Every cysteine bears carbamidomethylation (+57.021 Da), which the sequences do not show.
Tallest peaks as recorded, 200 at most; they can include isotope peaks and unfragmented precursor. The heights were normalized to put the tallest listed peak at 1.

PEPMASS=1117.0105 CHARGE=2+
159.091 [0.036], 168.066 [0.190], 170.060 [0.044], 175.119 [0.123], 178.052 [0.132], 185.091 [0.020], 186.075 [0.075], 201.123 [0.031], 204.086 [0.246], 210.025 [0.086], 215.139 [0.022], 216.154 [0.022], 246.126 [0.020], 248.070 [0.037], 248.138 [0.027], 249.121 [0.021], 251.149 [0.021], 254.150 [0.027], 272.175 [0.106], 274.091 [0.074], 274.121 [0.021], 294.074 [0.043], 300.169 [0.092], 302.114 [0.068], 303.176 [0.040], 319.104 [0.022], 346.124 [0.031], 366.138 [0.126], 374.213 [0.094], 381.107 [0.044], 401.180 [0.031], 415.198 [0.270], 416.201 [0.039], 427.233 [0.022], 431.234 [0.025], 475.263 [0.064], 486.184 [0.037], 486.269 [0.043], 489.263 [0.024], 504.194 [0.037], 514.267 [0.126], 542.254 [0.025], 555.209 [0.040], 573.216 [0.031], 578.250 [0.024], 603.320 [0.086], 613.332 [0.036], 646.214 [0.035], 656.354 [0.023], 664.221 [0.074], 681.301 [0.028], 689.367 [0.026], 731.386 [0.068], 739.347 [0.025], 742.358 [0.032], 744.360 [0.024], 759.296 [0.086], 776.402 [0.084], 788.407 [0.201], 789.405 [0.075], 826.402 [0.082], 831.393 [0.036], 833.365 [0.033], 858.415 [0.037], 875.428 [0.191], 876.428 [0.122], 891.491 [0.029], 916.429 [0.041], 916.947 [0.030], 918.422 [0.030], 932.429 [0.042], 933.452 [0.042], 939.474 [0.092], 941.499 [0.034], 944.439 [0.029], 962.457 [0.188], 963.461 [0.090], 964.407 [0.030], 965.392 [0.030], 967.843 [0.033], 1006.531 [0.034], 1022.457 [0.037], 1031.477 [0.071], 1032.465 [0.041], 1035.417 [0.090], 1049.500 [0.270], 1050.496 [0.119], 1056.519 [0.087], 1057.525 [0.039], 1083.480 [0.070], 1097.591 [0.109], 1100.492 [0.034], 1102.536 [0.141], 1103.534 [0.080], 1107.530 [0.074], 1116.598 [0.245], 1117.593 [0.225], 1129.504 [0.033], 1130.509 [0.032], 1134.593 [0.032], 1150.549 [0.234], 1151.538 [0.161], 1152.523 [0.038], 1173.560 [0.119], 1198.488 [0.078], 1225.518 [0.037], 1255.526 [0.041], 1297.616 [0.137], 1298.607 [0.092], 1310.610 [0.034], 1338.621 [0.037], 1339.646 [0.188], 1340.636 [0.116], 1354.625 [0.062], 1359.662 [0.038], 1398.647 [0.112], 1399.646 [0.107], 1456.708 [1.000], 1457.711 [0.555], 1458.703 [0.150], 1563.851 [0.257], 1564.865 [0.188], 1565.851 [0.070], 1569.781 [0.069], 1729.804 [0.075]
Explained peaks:
- 489.263: y4
- 689.367: y6 +TV
- 776.402: y7 +S
- 939.474: y8 +Y
- 1102.536: y9 +Y
- 1173.560: y10 +A
- 1359.662: y11 +W
- 1456.708: y12 +P
- 1569.781: y13 +I
- 1729.804: y14 +C
- 944.439: y16²⁺ +SA
- 346.124: b3 +TED
- 504.194: b5 +SA
- 664.221: b6 +C
- 486.184: b5-H2O
- 646.214: b6-H2O
- 759.296: b7-H2O
- 319.104: internal SAC
- 681.301: internal PWAYY
- 159.091: imm. W
- 1103.534: y9 iso1
- 1457.711: y12 iso1
- 1458.703: y12 iso2
First choice: TEDSACIPWAYYSTVDQVK
How sure: 99%
Mods: only the fixed ones | Formula: C99H145N23O34S | Mass error: +0.9 ppm | Matched intensity: 27% | Cleavages seen: 11 of 18 | Protein: Ceruloplasmin (CP, P00450) | Location: 869-887 | Species: Homo sapiens | Termini: one end was not made by the enzyme

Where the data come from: The sample is from Homo sapiens. Recorded for this sample: material: depleted plasma; treatment: adalimumab; clinical group: axial spondyloarthritis, non-responder. The proteins were cleaved with trypsin. The instrument was Q Exactive HF.